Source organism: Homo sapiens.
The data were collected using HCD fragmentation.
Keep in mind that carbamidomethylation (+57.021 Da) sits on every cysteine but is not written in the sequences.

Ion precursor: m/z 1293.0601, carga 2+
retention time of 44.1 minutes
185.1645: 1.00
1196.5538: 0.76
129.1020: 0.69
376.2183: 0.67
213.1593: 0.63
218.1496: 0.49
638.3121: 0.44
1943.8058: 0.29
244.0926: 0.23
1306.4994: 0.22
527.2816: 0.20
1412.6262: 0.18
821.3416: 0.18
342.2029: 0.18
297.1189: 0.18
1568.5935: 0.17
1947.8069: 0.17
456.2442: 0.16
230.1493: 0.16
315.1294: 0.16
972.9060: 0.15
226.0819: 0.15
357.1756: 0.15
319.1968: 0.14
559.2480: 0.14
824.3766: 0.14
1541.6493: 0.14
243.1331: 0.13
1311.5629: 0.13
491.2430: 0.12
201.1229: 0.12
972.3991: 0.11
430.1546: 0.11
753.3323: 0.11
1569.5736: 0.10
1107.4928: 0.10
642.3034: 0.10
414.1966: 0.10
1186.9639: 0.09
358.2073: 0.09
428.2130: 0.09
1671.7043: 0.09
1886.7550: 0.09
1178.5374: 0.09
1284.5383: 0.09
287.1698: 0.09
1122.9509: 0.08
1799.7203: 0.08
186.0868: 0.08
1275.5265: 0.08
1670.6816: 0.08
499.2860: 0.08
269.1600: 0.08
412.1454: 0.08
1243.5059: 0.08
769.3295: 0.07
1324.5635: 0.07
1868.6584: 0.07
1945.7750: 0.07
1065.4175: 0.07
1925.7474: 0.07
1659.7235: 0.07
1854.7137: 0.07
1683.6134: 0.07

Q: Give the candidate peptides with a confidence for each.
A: VIENADGSEEETDTRDADFN[+0.9840]GTKA
Estimated confidence: almost certain, 99%
Not ruled out: none close

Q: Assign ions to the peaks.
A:
a2 185.1645
int. NA 186.0868
y2-17 201.1229
b2 213.1593
y2 218.1496
int. EN-18 226.0819
int. TK 230.1493
int. IE 243.1331
int. EN 244.0926
int. GTK-18 269.1600
int. GTK 287.1698
int. ENA-18 297.1189
int. ENA 315.1294
y3 319.1968
b3 342.2029
int. IEN 357.1756
y4-18 358.2073
y4 376.2183
int. IENA 428.2130
int. ENAD 430.1546
b4 456.2442
y5 491.2430
a5 499.2860
b5 527.2816
y6 638.3121
b6 642.3034
y7 753.3323
b8-17 769.3295
y8 824.3766
y18^2 972.3991
y18^2+i 972.9060
y11-18 1178.5374
y22^2 1186.9639
y11 1196.5538
y23^2 1243.5059
parent-17^2 1284.5383
y12 1311.5629
y13 1412.6262
y14 1541.6493
y15 1670.6816
y17 1886.7550
y18 1943.8058
b18 1947.8069

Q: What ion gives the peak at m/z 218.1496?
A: What appears at m/z 218.1496 is y2, namely the last 2 residues (KA), charge 1+.

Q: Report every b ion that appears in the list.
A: b2, b3, b4, b5, b6 and b18.

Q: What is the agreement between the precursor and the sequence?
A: The theoretical m/z is 1293.0597, which gives an error of +0.3 ppm.

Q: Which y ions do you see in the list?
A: y2, y3, y4, y5, y6, y7, y8, y11, y12, y13, y14, y15, y17, y18, y22 and y23.